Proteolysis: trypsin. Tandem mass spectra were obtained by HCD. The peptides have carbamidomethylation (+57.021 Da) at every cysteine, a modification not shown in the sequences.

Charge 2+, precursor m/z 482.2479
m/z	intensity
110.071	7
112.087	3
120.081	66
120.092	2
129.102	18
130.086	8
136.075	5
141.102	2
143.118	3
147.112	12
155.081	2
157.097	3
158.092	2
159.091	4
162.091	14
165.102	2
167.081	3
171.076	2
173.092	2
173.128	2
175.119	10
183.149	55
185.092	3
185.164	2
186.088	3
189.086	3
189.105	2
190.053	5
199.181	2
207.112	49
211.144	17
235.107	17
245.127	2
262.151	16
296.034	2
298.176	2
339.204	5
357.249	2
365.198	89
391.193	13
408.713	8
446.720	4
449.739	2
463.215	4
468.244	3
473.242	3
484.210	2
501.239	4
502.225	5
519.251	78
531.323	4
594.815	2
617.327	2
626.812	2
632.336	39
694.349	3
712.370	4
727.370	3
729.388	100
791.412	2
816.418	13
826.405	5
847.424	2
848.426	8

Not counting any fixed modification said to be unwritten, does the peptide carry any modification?
No, there is none to report.

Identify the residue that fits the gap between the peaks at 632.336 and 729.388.
The residue matching the gap of 97.052 is proline (P), residue mass 97.053.

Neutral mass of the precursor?
962.481 Da, obtained as 2 × (m/z − 1.00728).

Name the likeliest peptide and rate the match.
#1 FSPIQESR - 99%

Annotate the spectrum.
y1 +R (175.119), y2 +S (262.151), y3 +E (391.193), y4 +Q (519.251), y5 +I (632.336), y6 +P (729.388), y6²⁺ (365.198), y7 +S (816.418), y7²⁺ (408.713), b2 +FS (235.107), y1-NH3 (158.092), y2-NH3 (245.127), y4-H2O (501.239), y4-NH3 (502.225), a2 (207.112), precursor-H2O²⁺ (473.242), SP-CO internal (157.097), SP-H2O internal (167.081), PI-CO internal (183.149), SP internal (185.092), PI internal (211.144), SPI internal (298.176), PIQ internal (339.204), PIQE internal (468.244), R-NH3 immonium (112.087), F immonium (120.081)